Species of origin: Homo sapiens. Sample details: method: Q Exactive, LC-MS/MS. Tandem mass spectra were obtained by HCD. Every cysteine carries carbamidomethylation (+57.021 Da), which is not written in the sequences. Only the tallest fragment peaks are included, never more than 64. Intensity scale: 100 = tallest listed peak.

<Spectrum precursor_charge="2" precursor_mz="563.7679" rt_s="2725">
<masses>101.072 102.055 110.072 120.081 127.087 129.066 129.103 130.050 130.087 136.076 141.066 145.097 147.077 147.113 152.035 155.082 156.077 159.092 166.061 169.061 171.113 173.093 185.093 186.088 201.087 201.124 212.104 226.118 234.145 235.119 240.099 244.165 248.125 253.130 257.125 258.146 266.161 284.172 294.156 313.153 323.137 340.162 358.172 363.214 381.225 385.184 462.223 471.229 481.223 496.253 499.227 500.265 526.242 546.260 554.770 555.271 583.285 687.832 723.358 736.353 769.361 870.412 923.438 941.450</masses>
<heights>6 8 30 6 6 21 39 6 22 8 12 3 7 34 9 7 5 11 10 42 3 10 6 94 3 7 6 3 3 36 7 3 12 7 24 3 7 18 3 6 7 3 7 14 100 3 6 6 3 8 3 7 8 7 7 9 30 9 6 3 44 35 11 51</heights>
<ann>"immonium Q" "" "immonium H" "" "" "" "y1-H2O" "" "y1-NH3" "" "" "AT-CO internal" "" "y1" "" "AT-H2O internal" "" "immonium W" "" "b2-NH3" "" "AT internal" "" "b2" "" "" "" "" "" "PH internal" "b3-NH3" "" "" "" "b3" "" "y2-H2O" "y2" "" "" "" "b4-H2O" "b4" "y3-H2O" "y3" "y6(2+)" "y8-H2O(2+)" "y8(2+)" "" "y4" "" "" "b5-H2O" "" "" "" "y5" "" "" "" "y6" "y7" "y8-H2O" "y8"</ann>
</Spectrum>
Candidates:
* GQATWSDPHK, very strong
Mods: none
Matched intensity: 76%
Bonds covered: 8 of 9
Source protein: L-xylulose reductase (DCXR, Q7Z4W1)
Protein positions: 187-196